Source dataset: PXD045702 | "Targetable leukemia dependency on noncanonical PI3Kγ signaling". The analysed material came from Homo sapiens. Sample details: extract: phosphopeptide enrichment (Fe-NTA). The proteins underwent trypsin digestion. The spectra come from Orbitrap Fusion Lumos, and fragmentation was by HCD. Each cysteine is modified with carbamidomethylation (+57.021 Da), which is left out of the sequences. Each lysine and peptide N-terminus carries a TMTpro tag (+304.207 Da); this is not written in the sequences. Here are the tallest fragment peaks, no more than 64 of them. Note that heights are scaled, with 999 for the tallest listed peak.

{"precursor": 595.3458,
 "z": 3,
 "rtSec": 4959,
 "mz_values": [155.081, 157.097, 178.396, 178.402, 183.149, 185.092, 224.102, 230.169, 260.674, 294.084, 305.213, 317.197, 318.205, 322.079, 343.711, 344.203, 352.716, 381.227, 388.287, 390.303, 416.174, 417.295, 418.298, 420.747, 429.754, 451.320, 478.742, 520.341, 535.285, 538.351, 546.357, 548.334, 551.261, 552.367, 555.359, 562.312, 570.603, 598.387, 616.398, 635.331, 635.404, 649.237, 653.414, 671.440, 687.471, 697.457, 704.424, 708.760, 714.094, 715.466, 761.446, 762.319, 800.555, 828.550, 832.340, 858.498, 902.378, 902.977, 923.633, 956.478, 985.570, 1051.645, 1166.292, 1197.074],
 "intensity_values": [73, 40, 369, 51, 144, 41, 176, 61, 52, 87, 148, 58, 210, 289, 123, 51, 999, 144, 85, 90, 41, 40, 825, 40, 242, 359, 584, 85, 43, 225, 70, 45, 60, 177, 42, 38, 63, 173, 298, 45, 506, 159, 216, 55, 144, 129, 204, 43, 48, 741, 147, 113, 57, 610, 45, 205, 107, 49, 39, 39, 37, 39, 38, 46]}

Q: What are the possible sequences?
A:
#1 LPTVLPGS[Phospho]PSK	secure, 99%

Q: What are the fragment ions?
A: int. PG 155.081, int. PS-CO 157.097, int. PS 185.092, y2-H2O++ 260.674, tag ion 305.213, y3++ 318.205, int. PGS[Phospho] 322.079, y4-H3PO4++ 352.716, y5-H3PO4++ 381.227, a1+ 390.303, b1+ 418.298, y6-H3PO4++ 429.754, y1+ 451.320, y6++ 478.742, y2-H2O+ 520.341, y7++ 535.285, y2+ 538.351, b3-H2O+ 598.387, b3+ 616.398, y3+ 635.404, a4+ 687.471, b4-H2O+ 697.457, y4-H3PO4+ 704.424, b4+ 715.466, y5-H3PO4+ 761.446, a5+ 800.555, b5+ 828.550, y6-H3PO4+ 858.498, y6+ 956.478, b8-H3PO4+ 1051.645